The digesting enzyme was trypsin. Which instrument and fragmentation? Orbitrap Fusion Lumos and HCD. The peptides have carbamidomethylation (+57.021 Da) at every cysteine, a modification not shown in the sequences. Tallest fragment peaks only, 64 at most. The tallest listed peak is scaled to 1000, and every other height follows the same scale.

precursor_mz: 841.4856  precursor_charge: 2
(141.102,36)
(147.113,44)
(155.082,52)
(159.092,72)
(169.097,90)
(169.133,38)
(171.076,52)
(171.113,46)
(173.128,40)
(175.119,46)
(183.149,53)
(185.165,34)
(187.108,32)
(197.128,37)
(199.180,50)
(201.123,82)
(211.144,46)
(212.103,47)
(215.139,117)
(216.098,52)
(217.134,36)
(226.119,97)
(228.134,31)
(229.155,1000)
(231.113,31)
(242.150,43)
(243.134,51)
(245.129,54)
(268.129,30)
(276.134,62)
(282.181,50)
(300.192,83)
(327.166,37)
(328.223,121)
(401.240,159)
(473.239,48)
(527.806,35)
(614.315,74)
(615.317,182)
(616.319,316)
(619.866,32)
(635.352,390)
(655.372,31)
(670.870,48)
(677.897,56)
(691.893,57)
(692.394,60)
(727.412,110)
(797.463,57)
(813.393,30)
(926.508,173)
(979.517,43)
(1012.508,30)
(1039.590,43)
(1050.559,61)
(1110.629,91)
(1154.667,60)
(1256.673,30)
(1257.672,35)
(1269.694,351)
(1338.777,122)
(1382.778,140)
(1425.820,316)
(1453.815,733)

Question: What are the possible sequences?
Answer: TNKPSRLPFLDIAPL - 0.99

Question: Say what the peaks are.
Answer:
m/z 141.102: internal AP-CO
m/z 169.097: internal AP
m/z 211.144: y2-H2O
m/z 216.098: b2
m/z 217.134: internal PF-CO
m/z 229.155: y2
m/z 245.129: internal PF
m/z 282.181: y3-H2O
m/z 300.192: y3
m/z 327.166: b3-NH3
m/z 473.239: internal PFLD
m/z 635.352: b11^2
m/z 691.893: b12^2
m/z 692.394: b12^2 13C
m/z 727.412: b13^2
m/z 797.463: b7
m/z 1154.667: b10
m/z 1269.694: b11
m/z 1338.777: y12
m/z 1382.778: b12
m/z 1425.820: a13
m/z 1453.815: b13